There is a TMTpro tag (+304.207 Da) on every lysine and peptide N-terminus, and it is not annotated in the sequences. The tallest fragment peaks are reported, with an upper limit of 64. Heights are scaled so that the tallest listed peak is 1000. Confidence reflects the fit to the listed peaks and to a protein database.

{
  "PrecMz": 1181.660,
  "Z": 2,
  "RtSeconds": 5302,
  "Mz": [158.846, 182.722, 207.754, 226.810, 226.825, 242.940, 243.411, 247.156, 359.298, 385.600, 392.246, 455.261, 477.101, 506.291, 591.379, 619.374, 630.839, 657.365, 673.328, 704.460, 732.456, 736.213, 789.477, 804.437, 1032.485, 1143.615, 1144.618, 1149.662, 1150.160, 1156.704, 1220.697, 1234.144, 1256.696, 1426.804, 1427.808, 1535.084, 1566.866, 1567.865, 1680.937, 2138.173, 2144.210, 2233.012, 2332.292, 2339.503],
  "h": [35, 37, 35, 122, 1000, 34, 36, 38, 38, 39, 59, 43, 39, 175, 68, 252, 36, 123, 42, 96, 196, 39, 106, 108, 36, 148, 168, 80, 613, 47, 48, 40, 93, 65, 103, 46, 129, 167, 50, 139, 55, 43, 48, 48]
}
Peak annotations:
657.37 y6
804.44 y7 +F
1143.62 y10 +PLE
1256.70 y11 +L
1426.80 y13 +GI
392.25 b1 +S
506.29 b2 +N
619.37 b3 +L
732.46 b4 +I
789.48 b5 +G
1566.87 y15-CH4SO
591.38 a3
704.46 a4
1149.66 prec-CH4SO²⁺
1144.62 y10 M+1
1427.81 y13 M+1
1567.87 y15-CH4SO M+1
Proposed sequence: SNLIGM(+15.99)GILPLEFPQGVTR [firm]
Modified residues: oxidation on M6
Calculated monoisotopic mass: 2361.3051 Da
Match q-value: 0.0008
Measured neutral mass: 2361.305 Da

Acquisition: The proteins were cleaved with trypsin. Acquired on Orbitrap Fusion Lumos.